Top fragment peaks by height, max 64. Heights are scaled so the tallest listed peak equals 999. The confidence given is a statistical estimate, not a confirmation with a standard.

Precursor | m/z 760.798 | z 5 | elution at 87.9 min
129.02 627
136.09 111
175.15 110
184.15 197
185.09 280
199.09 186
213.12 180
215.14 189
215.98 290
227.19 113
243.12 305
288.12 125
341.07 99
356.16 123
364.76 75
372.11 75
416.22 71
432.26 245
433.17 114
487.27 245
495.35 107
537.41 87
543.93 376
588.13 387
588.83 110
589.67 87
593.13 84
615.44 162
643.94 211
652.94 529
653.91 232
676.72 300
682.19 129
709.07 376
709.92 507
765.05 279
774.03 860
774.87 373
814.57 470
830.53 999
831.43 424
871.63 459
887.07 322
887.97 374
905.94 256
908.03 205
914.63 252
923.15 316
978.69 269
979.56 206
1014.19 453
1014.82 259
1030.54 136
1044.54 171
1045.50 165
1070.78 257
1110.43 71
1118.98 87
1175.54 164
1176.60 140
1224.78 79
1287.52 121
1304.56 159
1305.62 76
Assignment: IVKPNGEKPDEFESGISQALLELEMNSDLKAQLR selected as M+1
Probability: 65%
Not ruled out: IVKPN[Deamidated]GEKPDEFESGISQALLELEMNSDLKAQLR (confidence 15%)
Peak assignments (first sequence): y1 (175.15); y2 (288.12); y3 (416.22); y4 (487.27); y5 (615.44); y6 2+ (364.76); y9 (1044.54); y10 (1175.54); y11 (1304.56); y13 2+ (774.03); y14 2+ (830.53); y15 2+ (887.07); y18 2+ (1030.54); y24 3+ (908.03); b2 (213.12); b3 (341.07); b15 2+ (814.57); b17 2+ (914.63); b19 2+ (1014.19); b19 3+ (676.72); b20 2+ (1070.78); a2 (185.09); b18 3+ or y11 2+ (652.94); b18 2+ or y26 3+ (978.69); y10 isotope (1176.60); y11 isotope (1305.62)

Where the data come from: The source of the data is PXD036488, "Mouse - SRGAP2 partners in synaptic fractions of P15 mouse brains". organism=Mus musculus. Experimental condition: strain: Swiss; material: brain synaptic membrane fraction; time: postnatal day 15; extract: co-immunoprecipitation, on-bead tryptic digest. Protease for the digest: trypsin. Mass spectrometer: Orbitrap Fusion. Fragmentation method: HCD. Fragments were measured at unit resolution, so match them within 0.5 m/z.